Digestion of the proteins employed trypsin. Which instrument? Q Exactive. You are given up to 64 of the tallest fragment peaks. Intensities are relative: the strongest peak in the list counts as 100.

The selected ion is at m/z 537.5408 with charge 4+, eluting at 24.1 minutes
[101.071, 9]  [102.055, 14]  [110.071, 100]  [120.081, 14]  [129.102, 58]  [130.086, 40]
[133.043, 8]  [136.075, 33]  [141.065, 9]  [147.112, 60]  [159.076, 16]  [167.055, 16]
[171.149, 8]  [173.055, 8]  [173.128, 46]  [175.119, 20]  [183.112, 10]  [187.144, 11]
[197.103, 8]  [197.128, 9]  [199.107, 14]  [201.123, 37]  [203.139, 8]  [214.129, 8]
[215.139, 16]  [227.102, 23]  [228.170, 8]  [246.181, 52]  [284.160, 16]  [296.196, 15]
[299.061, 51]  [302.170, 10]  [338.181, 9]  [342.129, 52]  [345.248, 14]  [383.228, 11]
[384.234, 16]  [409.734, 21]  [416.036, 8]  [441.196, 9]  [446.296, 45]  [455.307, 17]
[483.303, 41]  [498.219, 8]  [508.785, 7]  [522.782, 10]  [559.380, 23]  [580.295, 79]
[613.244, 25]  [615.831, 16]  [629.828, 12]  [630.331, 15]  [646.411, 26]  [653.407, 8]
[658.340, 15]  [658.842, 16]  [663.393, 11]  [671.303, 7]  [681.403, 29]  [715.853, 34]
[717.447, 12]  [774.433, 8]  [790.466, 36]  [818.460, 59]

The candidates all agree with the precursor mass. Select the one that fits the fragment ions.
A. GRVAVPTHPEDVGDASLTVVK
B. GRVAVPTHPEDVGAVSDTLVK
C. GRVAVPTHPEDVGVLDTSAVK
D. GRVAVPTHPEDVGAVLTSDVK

It is A, GRVAVPTHPEDVGDASLTVVK. Counting the matched b and y ions gives 19 for A, 12 for B, 12 for C and 12 for D.

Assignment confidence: almost certain
Ions assigned:
147.112 y1 +K
246.181 y2 +V
345.248 y3 +V
173.128 y3 2+
446.296 y4 +T
559.380 y5 +L
646.411 y6 +S
717.447 y7 +A
214.129 b2 +GR
384.234 b4 +VA
483.303 b5 +V
681.403 b7 +PT
818.460 b8 +H
409.734 b8 2+
522.782 b10 2+ +PE
580.295 b11 2+ +D
629.828 b12 2+ +V
658.340 b13 2+ +G
715.853 b14 2+ +D
129.102 y1-H2O
130.086 y1-NH3
228.170 y2-H2O
215.139 y4-NH3 2+
197.103 b2-NH3
663.393 b7-H2O
455.307 a5
653.407 a7
790.466 a8
141.065 internal AS-H2O
159.076 internal AS
173.055 internal GD
183.112 internal SL-H2O
197.128 internal VP
199.107 internal PT
201.123 internal SL
227.102 internal PE
284.160 internal SLT-H2O
302.170 internal SLT
342.129 internal PED
441.196 internal PEDV
498.219 internal PEDVG
613.244 internal PEDVGD
102.055 immonium E
110.071 immonium H
630.331 b12 2+ iso1
658.842 b13 2+ iso1